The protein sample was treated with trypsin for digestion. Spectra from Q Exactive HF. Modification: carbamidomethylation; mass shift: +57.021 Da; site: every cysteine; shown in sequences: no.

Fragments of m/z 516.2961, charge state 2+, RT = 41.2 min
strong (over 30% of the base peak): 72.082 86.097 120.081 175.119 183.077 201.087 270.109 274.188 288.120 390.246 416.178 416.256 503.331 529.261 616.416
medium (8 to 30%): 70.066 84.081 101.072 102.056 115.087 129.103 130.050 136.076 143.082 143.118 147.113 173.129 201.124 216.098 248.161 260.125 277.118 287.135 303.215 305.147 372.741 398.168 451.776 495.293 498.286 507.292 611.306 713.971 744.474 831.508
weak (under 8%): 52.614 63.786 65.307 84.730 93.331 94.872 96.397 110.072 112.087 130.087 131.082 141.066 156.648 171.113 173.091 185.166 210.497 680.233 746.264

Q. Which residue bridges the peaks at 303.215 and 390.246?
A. The distance between the peaks is 87.031, which fits the residue mass of serine (S), 87.032.

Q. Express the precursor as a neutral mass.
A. M = (m/z − 1.00728) × 2 = 1030.578 Da.

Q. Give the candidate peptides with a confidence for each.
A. (ac)-SASQIISKR
Conf.: 0.99

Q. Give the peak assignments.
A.
mz,ion
84.081,imm K-NH3
86.097,imm L/I
101.072,imm Q
102.056,a1
112.087,imm R-NH3
130.050,b1
173.091,a2
173.129,internal-IS-CO
175.119,y1
183.077,b2-H2O
201.087,b2
201.124,internal-IS
216.098,internal-SQ
260.125,a3
270.109,b3-H2O
287.135,internal-ASQ
288.120,b3
303.215,y2
372.741,y6(2+)
390.246,y3
398.168,b4-H2O
416.178,b4
416.256,y7(2+)
451.776,y8(2+)
503.331,y4
507.292,p-H2O(2+)
529.261,b5
616.416,y5
744.474,y6
831.508,y7

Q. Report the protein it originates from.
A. 40S ribosomal protein S3 (CNAG_00116, J9VD88), residues 2 to 10.

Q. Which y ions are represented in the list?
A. y1, y2, y3, y4, y5, y6, y7 and y8.